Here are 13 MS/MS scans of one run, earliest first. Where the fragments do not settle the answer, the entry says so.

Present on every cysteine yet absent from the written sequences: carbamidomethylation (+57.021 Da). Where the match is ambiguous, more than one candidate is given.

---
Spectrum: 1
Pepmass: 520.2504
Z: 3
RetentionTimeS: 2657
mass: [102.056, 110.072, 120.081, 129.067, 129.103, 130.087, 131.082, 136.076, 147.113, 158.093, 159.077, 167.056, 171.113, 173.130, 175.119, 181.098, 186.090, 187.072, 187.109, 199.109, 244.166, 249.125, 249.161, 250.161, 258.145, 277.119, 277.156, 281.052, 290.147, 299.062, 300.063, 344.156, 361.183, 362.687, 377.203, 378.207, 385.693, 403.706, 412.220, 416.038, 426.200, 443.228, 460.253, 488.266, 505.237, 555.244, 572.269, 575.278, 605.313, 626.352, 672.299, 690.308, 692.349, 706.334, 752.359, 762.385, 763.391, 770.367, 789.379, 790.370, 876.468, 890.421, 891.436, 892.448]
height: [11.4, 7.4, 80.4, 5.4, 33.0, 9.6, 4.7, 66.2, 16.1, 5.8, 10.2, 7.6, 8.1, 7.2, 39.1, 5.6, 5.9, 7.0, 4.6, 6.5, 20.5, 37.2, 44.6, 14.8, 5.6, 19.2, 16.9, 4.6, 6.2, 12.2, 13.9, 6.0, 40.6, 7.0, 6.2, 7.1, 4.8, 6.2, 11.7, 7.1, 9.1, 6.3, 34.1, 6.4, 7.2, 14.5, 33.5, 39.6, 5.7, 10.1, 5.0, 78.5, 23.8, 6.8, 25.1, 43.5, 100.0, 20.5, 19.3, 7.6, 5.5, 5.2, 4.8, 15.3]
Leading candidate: KEANEPTVDDVADR
Estimated probability: 0.99
Calculated monoisotopic mass: 1557.7271 Da
Precursor neutral mass: 1557.729 Da
Assigned peaks:
175.119  y1
290.147  y2
361.183  y3
181.098  y3^2
460.253  y4
575.278  y5
690.308  y6
789.379  y7
890.421  y8
258.145  b2
443.228  b4
572.269  b5
770.367  b7
385.693  b7^2
158.093  y1-17
344.156  y3-17
672.299  y6-18
426.200  b4-17
555.244  b5-17
752.359  b7-18
102.056  immonium E

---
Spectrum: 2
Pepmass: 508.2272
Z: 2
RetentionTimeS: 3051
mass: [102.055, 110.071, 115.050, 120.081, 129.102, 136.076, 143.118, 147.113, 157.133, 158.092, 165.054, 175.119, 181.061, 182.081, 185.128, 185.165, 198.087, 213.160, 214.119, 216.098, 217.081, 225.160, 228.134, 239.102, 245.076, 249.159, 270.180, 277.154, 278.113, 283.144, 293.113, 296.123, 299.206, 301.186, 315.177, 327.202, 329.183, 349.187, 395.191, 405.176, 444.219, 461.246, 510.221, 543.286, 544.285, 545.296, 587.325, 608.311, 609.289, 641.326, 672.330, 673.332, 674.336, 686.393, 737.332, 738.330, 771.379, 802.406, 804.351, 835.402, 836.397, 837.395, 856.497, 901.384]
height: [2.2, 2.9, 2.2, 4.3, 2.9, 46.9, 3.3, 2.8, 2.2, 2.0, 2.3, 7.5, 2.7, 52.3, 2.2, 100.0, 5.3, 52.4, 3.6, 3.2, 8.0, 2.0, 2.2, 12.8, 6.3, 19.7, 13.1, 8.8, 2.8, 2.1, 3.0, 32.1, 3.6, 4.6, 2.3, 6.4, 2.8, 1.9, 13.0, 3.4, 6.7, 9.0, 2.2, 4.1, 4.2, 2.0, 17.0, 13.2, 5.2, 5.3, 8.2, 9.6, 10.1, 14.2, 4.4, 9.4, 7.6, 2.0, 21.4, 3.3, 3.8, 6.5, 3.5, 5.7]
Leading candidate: DEYFAQSR
Estimated probability: 0.98
Calculated monoisotopic mass: 1014.4407 Da
Precursor neutral mass: 1014.440 Da
Assigned peaks:
175.119  y1
461.246  y4
608.311  y5
771.379  y6
245.076  b2
158.092  y1-17
444.219  y4-17
217.081  a2
102.055  immonium E
120.081  immonium F
136.076  immonium Y
Probably mixed in: ASGLVGNQLR (2+), giving b3 216.098, b4 329.183, y5 587.325, y6 686.393, y8 856.497

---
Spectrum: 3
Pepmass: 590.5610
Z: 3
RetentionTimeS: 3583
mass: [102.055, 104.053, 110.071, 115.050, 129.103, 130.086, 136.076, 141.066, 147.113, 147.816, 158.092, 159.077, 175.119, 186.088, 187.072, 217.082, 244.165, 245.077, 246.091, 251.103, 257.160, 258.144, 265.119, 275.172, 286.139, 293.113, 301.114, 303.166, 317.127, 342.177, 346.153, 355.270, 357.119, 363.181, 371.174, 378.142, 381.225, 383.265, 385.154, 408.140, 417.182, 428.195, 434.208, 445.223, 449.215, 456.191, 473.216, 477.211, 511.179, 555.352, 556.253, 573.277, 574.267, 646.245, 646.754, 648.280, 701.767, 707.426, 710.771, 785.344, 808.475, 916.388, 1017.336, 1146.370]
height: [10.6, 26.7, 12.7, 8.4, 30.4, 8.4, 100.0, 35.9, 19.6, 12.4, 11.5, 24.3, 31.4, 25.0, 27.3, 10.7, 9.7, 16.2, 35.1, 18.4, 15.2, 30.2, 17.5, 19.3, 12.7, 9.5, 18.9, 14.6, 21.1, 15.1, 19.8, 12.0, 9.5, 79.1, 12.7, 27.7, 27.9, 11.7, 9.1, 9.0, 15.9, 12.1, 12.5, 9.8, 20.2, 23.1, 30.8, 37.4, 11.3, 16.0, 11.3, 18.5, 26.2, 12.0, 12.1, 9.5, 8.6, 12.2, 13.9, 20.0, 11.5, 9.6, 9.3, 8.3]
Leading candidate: ADYEDEMMHEEDQK
Estimated probability: 0.99
Calculated monoisotopic mass: 1768.6556 Da
Precursor neutral mass: 1768.661 Da
Assigned peaks:
147.113  y1
275.172  y2
648.280  y5
785.344  y6
916.388  y7
646.245  y10^2
710.771  y11^2
187.072  b2
129.103  y1-18
130.086  y1-17
257.160  y2-18
258.144  y2-17
701.767  y11-18^2
159.077  a2
408.140  int(DYE)
511.179  int(HEED)
102.055  immonium E
104.053  immonium M
110.071  immonium H
136.076  immonium Y

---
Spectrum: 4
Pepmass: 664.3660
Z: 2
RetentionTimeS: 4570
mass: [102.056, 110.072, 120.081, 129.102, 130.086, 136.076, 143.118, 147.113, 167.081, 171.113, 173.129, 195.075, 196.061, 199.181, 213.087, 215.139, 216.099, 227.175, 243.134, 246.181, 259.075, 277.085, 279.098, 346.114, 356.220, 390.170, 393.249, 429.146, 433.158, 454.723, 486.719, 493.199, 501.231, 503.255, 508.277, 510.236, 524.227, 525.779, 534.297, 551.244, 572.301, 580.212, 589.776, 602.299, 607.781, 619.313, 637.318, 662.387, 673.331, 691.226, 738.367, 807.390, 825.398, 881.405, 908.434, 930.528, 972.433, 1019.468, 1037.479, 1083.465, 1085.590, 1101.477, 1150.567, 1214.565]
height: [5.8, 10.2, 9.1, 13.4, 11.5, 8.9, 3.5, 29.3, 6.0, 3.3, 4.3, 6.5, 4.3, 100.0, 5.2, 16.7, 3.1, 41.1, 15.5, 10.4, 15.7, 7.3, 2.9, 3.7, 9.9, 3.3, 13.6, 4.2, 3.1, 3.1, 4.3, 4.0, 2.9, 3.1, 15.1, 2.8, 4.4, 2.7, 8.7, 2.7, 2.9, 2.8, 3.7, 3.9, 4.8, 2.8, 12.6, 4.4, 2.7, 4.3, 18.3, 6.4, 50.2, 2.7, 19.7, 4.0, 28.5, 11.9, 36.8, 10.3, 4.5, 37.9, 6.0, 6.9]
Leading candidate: no peptide assigned
Precursor neutral mass: 1326.717 Da

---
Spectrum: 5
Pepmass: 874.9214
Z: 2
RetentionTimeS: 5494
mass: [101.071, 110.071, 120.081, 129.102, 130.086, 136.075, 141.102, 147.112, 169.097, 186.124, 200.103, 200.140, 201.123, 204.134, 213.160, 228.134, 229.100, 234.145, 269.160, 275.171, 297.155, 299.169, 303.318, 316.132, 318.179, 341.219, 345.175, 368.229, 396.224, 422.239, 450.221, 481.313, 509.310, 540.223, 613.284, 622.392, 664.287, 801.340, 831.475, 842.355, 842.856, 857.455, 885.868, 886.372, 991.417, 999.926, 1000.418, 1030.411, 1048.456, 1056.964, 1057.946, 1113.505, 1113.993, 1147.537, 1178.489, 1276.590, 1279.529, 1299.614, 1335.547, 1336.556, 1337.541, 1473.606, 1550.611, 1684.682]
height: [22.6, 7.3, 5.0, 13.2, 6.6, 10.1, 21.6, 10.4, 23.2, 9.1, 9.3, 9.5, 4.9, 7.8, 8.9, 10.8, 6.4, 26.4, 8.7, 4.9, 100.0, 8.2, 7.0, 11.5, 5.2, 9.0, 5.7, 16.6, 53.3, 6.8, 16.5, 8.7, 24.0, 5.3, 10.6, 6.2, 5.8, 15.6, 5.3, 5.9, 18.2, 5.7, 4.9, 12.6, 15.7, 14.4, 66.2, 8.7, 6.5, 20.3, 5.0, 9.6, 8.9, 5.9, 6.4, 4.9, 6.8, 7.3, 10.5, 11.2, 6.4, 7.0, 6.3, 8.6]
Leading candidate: NTGSIEHTMENIFAGK
Estimated probability: 0.90
Calculated monoisotopic mass: 1747.8199 Da
Precursor neutral mass: 1747.828 Da
Assigned peaks:
147.112  y1
204.134  y2
275.171  y3
422.239  y4
1147.537  y10
1276.590  y11
129.102  y1-18
130.086  y1-17
186.124  y2-18
110.071  immonium H
120.081  immonium F

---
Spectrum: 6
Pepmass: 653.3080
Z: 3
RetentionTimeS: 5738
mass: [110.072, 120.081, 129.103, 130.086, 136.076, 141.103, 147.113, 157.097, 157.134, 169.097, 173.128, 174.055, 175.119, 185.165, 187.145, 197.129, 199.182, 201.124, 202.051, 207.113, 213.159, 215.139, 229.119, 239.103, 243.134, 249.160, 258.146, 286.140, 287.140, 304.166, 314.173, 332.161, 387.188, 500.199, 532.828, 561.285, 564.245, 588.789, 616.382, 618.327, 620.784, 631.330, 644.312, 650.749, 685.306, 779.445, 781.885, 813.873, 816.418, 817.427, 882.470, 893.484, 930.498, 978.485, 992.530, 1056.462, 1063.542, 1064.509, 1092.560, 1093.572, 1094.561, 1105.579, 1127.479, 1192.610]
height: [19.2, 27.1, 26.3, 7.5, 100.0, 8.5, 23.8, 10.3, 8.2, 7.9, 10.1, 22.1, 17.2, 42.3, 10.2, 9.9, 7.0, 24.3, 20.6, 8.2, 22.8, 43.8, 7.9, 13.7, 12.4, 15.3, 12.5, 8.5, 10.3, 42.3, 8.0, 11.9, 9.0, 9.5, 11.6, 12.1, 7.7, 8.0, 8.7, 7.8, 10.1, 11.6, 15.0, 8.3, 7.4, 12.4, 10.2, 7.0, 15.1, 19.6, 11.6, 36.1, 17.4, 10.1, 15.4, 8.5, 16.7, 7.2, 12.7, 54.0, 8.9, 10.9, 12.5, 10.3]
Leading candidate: unknown
Precursor neutral mass: 1956.902 Da

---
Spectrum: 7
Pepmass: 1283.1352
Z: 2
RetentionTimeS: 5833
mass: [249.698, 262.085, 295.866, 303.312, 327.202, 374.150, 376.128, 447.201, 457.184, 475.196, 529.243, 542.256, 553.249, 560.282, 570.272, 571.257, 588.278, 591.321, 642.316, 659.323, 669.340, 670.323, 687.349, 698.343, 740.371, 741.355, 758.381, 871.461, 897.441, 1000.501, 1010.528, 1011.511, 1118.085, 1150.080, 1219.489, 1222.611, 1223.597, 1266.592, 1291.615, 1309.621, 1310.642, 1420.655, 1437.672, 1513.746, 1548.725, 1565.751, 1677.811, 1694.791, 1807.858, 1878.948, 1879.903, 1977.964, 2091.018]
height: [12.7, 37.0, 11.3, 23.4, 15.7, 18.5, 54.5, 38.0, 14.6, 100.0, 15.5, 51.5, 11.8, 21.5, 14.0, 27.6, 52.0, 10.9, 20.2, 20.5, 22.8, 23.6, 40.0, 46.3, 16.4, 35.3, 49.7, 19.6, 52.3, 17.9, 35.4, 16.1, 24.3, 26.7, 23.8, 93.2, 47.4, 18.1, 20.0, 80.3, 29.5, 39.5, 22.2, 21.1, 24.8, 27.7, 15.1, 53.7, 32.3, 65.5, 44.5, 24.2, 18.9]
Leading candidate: TCNVLVAIEQQSPDIAQGVHEEK
Estimated probability: 0.99
Calculated monoisotopic mass: 2564.2541 Da
Precursor neutral mass: 2564.256 Da
Assigned peaks:
542.256  y4
698.343  y6
897.441  y8
1010.528  y9
1222.611  y11
1309.621  y12
1437.672  y13
1565.751  y14
1694.791  y15
1807.858  y16
1977.964  y18
262.085  b2
376.128  b3
475.196  b4
588.278  b5
687.349  b6
758.381  b7
871.461  b8
1000.501  b9
1291.615  y12-18
1420.655  y13-17
1548.725  y14-17
1223.597  y22-18^2
457.184  b4-18
570.272  b5-18
571.257  b5-17
669.340  b6-18
670.323  b6-17
740.371  b7-18
741.355  b7-17
447.201  a4
560.282  a5
327.202  int(NVL)
374.150  int(CNV)

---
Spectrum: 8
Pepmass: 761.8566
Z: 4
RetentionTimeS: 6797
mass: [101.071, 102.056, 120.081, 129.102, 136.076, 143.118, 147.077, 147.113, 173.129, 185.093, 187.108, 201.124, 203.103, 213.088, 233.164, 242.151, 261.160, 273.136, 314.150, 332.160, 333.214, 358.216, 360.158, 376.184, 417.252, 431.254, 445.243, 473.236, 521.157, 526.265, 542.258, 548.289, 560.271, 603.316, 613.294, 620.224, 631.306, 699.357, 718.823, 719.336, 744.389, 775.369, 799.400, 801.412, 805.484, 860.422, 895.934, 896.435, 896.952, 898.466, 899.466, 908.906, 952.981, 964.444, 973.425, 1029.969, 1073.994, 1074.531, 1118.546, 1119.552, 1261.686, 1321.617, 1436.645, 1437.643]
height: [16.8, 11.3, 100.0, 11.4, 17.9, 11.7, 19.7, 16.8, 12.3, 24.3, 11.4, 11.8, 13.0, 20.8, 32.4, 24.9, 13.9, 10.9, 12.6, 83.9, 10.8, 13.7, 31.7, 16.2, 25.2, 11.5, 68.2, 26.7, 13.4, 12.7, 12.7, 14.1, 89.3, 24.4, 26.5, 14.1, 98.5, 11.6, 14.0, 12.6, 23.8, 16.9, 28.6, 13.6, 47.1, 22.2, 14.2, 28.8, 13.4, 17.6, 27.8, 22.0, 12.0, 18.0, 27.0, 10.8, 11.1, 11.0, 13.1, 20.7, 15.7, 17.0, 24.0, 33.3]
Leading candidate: VSLDDLQQSIEEDEDHVQSTDIAAMQK
Estimated probability: 0.60
Also possible: anything else, 0.40
Precursor neutral mass: 3043.397 Da
Assigned peaks:
147.113  y1
548.289  y5
908.906  y16^2
973.425  y17^2
1029.969  y18^2
187.108  b2
129.102  y1-18
860.422  y8-17
1074.531  y10-18
101.071  immonium Q
102.056  immonium E

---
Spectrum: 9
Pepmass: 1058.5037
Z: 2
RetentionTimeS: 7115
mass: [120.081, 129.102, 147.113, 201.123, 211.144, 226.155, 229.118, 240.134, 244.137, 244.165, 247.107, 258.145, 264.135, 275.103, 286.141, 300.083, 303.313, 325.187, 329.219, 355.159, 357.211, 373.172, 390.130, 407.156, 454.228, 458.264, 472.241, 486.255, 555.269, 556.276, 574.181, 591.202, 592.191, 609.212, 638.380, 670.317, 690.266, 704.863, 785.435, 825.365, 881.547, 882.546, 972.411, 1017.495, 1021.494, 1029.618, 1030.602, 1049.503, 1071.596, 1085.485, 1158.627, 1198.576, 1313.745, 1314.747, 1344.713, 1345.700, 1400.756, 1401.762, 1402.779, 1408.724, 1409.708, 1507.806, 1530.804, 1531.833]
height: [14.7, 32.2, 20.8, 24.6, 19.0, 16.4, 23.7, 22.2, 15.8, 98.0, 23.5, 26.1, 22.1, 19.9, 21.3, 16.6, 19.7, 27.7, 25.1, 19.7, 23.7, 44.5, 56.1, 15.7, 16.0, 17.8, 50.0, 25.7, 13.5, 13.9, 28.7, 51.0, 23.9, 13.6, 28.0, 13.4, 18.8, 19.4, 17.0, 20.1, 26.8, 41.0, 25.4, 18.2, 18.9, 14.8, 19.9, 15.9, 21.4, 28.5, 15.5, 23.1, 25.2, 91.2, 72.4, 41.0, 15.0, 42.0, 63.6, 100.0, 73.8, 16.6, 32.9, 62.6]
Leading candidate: QYDSDVPLLLM(ox)NSFNTDK
Estimated probability: 0.90
Calculated monoisotopic mass: 2114.9830 Da
Precursor neutral mass: 2114.993 Da
Assigned peaks:
147.113  y1
825.365  y7
972.411  y8
1085.485  y9
1198.576  y10
1408.724  y12
704.863  y12^2
1507.806  y13
407.156  b3
609.212  b5
129.102  y1-18
1021.494  y9-64
1344.713  y12-64
275.103  b2-17
390.130  b3-17
591.202  b5-18
592.191  b5-17
690.266  b6-18
264.135  a2
1049.503  prec-18^2
120.081  immonium F

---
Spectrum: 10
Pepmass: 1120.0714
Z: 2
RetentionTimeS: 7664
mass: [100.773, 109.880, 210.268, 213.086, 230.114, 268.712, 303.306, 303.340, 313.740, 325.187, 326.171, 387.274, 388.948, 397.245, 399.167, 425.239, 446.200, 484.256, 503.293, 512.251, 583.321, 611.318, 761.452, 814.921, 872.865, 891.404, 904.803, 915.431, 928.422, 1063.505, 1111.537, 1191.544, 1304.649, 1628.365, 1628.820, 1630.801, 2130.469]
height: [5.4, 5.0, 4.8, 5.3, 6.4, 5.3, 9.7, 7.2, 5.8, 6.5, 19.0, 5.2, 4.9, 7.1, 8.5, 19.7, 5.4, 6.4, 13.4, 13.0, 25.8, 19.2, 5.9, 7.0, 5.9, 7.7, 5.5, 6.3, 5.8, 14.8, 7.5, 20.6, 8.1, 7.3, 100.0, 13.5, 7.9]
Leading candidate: WPDLVPNLIQTASGEDVQTR
Estimated probability: 0.90
Calculated monoisotopic mass: 2238.1281 Da
Precursor neutral mass: 2238.128 Da
Assigned peaks:
503.293  y4
891.404  y8
1063.505  y10
1191.544  y11
1304.649  y12
1628.820  y15
814.921  y15^2
399.167  b3
512.251  b4
611.318  b5
484.256  a4
583.321  a5
1111.537  prec-17^2
213.086  int(PD)
230.114  int(QT)
325.187  int(PNL)
326.171  int(PDL)
425.239  int(PDLV)

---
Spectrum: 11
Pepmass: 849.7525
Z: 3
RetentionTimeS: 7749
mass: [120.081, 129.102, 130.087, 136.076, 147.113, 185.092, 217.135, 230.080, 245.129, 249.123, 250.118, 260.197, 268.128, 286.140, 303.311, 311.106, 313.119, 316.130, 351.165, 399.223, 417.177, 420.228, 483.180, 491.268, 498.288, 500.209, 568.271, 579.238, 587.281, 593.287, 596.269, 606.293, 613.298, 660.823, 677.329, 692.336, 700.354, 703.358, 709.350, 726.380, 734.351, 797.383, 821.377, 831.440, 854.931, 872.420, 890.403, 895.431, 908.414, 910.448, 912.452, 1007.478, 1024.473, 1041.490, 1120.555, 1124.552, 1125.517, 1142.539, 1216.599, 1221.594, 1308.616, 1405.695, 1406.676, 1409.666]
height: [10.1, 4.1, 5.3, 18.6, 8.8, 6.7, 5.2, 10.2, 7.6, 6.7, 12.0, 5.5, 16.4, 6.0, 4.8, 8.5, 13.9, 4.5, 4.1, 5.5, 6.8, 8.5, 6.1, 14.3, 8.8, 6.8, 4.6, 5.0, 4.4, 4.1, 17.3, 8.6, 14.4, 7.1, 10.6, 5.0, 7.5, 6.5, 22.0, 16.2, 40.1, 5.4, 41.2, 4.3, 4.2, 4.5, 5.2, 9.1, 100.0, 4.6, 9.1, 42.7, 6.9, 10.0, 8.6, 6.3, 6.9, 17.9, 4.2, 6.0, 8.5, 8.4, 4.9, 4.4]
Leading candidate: DGVNNLLWETPSTLVSSGADACIK
Estimated probability: 0.99
Calculated monoisotopic mass: 2546.2323 Da
Precursor neutral mass: 2546.236 Da
Assigned peaks:
147.113  y1
260.197  y2
420.228  y3
491.268  y4
606.293  y5
677.329  y6
734.351  y7
821.377  y8
908.414  y9
1007.478  y10
1120.555  y11
1221.594  y12
1405.695  y14
703.358  y14^2
1216.599  y23^2
500.209  b5
613.298  b6
726.380  b7
912.452  b8
1041.490  b9
1142.539  b10
129.102  y1-18
130.087  y1-17
890.403  y9-18
483.180  b5-17
596.269  b6-17
709.350  b7-17
895.431  b8-17
1024.473  b9-17
1124.552  b10-18
1125.517  b10-17
1308.616  b12-18
1409.666  b13-18
185.092  int(PS)
268.128  int(TPS-18)
286.140  int(TPS)
316.130  int(WE)
399.223  int(PSTL)
417.177  int(WET)

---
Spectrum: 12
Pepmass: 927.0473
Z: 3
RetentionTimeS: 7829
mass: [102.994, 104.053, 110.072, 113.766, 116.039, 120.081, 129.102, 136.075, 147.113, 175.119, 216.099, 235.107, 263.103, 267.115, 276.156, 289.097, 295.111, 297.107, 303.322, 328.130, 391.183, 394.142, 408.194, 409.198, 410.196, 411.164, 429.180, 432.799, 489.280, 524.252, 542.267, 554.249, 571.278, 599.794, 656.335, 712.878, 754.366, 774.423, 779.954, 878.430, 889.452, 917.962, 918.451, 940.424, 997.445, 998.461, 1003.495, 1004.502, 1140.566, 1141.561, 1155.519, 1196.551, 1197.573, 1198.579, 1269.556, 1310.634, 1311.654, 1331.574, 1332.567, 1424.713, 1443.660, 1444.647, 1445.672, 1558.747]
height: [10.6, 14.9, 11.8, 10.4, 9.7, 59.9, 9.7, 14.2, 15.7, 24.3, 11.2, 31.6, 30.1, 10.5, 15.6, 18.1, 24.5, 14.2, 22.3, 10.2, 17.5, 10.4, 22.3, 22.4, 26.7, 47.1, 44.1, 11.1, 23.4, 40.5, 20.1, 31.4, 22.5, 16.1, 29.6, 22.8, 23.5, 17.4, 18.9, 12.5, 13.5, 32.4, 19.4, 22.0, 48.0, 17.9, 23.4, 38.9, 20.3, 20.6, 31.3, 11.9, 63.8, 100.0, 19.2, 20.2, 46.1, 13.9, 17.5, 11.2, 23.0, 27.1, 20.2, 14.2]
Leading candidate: DFMCQFGDFTNFNGTGGESIYDEK
Estimated probability: 0.99
Calculated monoisotopic mass: 2778.1214 Da
Precursor neutral mass: 2778.120 Da
Assigned peaks:
147.113  y1
276.156  y2
391.183  y3
554.249  y4
754.366  y6
940.424  y8
997.445  y9
1155.519  y11
1269.556  y12
1332.567  y23^2
263.103  b2
394.142  b3
129.102  y1-18
235.107  a2
216.099  int(GTG)
104.053  immonium M
120.081  immonium F
136.075  immonium Y

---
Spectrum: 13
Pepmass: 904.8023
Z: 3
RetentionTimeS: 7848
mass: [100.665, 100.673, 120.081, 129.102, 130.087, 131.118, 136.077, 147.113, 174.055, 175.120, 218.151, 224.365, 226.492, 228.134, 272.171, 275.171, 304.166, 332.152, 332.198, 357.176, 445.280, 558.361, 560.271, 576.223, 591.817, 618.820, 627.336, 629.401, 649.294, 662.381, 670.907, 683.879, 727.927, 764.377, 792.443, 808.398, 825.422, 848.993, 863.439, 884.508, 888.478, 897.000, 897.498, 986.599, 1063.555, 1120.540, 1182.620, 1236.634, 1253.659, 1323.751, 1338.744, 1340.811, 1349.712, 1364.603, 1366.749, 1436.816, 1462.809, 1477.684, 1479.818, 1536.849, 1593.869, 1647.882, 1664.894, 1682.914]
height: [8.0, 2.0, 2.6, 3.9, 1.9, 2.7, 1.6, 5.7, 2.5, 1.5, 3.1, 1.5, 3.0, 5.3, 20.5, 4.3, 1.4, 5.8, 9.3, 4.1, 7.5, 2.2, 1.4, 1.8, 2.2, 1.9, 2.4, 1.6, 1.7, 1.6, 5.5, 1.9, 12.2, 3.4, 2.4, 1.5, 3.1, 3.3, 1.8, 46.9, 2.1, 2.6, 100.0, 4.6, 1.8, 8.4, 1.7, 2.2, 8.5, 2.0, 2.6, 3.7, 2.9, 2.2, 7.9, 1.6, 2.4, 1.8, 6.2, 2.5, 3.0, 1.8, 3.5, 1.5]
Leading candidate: QQVYTPLTQIDFSQSLVSQLDSSK
Estimated probability: 0.60
Also possible: anything else, 0.40
Precursor neutral mass: 2711.385 Da
Assigned peaks:
147.113  y1
764.377  y7
863.439  y8
1063.555  y10
129.102  y1-18
130.087  y1-17
120.081  immonium F
136.077  immonium Y

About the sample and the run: The protease used was trypsin. These are HCD spectra.